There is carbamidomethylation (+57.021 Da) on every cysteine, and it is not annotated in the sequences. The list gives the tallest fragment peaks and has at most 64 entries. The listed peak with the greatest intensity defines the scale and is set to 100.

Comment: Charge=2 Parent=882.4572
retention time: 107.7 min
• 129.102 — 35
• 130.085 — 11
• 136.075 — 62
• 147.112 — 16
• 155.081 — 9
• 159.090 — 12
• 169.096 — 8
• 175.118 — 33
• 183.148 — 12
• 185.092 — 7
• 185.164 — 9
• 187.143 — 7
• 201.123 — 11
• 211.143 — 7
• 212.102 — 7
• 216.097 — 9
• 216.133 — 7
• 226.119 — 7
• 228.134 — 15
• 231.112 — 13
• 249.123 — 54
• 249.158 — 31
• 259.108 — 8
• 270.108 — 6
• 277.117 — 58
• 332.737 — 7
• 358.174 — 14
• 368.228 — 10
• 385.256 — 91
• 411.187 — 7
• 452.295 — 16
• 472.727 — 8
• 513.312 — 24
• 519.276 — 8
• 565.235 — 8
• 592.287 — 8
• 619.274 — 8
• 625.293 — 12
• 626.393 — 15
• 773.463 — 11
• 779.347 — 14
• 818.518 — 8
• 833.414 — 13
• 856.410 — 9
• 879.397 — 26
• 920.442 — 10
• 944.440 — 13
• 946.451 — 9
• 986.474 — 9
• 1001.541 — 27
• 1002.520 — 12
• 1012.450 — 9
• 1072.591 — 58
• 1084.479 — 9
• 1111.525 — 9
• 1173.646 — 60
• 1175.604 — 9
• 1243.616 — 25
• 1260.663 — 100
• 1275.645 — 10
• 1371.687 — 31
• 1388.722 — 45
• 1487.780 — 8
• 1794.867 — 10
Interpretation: EFVQSTANNFLQPLR
P(correct): 99%
Modifications: none; Molecular formula: C79H122N22O24; Theoretical neutral mass: 1762.9002 Da; Error: -0.2 ppm; Matched intensity: 57%; Backbone bonds with an ion: 11 of 14; Species: Mytilus edulis; Residues whose order the peaks leave open: E1-F2, P13-L14
Identified fragments: {"175.118": "y1", "183.148": "int PL-CO", "211.143": "int PL", "216.097": "int QS", "226.119": "int QP", "228.134": "int VQ", "249.123": "a2", "259.108": "b2-H2O", "277.117": "b2", "358.174": "b3-H2O", "368.228": "y3-NH3", "385.256": "y3", "513.312": "y4", "626.393": "y5", "773.463": "y6", "1001.541": "y8", "1072.591": "y9", "1173.646": "y10", "1260.663": "y11", "1371.687": "y12-NH3", "1388.722": "y12", "1487.780": "y13"}

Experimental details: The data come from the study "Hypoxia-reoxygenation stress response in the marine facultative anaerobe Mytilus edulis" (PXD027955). The biological source of the sample is Mytilus edulis. Conditions of this sample: material: digestive gland mitochondria; extract: phosphoprotein enrichment; treatment: hypoxia-reoxygenation (10 min anoxia, 15 min reoxygenation). The proteins had been digested by trypsin. Recorded on Q Exactive.